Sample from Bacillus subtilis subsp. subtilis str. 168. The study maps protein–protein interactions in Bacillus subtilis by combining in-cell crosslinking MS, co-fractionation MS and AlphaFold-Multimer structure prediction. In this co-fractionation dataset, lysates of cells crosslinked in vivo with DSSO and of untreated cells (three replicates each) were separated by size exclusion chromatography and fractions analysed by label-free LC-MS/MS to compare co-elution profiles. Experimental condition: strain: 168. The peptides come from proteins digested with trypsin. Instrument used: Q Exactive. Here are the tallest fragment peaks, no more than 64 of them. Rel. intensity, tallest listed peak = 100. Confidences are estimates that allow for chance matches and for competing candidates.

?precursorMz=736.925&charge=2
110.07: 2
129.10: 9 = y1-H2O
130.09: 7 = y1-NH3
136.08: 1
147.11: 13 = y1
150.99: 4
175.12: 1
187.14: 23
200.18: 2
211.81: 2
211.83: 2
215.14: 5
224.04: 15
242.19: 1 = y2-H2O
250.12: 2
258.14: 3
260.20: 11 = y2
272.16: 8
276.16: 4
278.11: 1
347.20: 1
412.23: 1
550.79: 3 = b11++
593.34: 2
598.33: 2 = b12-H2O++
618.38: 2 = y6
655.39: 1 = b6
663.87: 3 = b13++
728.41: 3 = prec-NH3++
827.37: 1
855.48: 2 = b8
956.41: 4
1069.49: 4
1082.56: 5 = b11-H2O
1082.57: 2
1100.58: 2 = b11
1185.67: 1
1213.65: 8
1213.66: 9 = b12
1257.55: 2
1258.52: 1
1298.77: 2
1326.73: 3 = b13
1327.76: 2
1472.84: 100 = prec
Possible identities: {"KADRIAAEGSTLIK": 0.90}
Matched intensity: 62%
Backbone bonds with an ion: 5 of 13
Source protein: Elongation factor Ts (tsf, P80700)
Species: Bacillus subtilis
Neutral mass: 1471.835 Da
Order not shown by the fragments: K1-A6, A7-E8, G9-T11